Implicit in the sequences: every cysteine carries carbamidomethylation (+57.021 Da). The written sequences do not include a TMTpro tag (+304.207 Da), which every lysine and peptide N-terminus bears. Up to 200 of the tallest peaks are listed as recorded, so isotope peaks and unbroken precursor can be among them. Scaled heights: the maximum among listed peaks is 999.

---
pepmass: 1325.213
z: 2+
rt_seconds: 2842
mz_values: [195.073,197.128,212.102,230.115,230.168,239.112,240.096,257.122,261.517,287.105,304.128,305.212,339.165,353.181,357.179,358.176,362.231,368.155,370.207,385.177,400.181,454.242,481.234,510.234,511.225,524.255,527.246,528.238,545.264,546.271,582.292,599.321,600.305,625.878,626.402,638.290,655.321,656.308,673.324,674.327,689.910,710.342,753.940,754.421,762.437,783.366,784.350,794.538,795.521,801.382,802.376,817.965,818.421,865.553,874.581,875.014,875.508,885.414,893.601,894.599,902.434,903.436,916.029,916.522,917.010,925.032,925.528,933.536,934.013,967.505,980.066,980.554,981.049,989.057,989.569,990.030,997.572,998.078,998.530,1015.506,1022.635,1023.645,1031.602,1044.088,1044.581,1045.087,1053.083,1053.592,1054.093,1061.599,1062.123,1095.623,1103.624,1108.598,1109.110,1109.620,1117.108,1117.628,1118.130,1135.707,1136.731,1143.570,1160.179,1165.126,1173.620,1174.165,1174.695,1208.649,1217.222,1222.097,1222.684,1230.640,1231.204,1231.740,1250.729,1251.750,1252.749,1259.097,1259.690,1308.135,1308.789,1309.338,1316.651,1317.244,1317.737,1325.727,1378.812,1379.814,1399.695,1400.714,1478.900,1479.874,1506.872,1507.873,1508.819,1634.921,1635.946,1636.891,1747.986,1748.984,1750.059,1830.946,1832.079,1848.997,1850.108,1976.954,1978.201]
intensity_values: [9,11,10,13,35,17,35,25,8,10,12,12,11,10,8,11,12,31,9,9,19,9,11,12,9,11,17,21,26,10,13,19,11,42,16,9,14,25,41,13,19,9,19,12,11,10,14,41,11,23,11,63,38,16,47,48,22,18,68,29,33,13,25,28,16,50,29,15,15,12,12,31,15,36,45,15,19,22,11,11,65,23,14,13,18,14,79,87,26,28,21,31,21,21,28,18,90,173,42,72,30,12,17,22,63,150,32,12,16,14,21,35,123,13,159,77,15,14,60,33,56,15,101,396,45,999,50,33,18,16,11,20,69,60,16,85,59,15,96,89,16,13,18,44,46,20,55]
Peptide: GKVEIDQQQLTQQQLNGN
Confidence: 0.99
Other contenders: -
Mods: only the fixed ones
Molecular formula: C100[13C]14H191N29[15N]4O38
Bonds covered: 15 of 17
Peak labels: 304.128 = y3+ | 305.212 = cleaved tag | 362.231 = b1+ | 370.207 = int(QQL) | 400.181 = y4-NH3+ | 528.238 = y5-NH3+ | 545.264 = y5+ | 546.271 = y5+ M+1 | 656.308 = y6-NH3+ | 673.324 = y6+ | 674.327 = y6+ M+1 | 784.350 = y7-NH3+ | 794.538 = b2+ | 801.382 = y7+ | 817.965 = b9++ | 885.414 = y8-NH3+ | 893.601 = b3+ | 894.599 = b3+ M+1 | 902.434 = y8+ | 903.436 = y8+ M+1 | 916.029 = b11-H2O++ | 925.032 = b11++ | 925.528 = b11++ M+1 | 980.066 = b12-H2O++ | 980.554 = b12-NH3++ | 981.049 = b12-NH3++ M+1 | 989.057 = b12++ | 1015.506 = y9+ | 1022.635 = b4+ | 1023.645 = b4+ M+1 | 1044.088 = b13-H2O++ | 1044.581 = b13-NH3++ | 1045.087 = b13-NH3++ M+1 | 1053.083 = b13++ | 1053.592 = b13++ M+1 | 1054.093 = b13++ M+2 | 1108.598 = b14-NH3++ | 1117.108 = b14++ | 1135.707 = b5+ | 1143.570 = y10+ | 1165.126 = b15-NH3++ | 1250.729 = b6+ | 1378.812 = b7+ | 1379.814 = b7+ M+1 | 1399.695 = y12+ | 1506.872 = b8+ | 1507.873 = b8+ M+1 | 1634.921 = b9+ | 1747.986 = b10+ | 1748.984 = b10+ M+1

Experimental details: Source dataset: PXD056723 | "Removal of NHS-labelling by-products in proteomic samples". Species listed for the study: Homo sapiens and Bos taurus. The sample: strain: Expi293; material: cell line tryptic peptides; treatment: Tris quench. Enzyme used for proteolysis: trypsin. Instrument used: Orbitrap Ascend. Fragmentation used: HCD.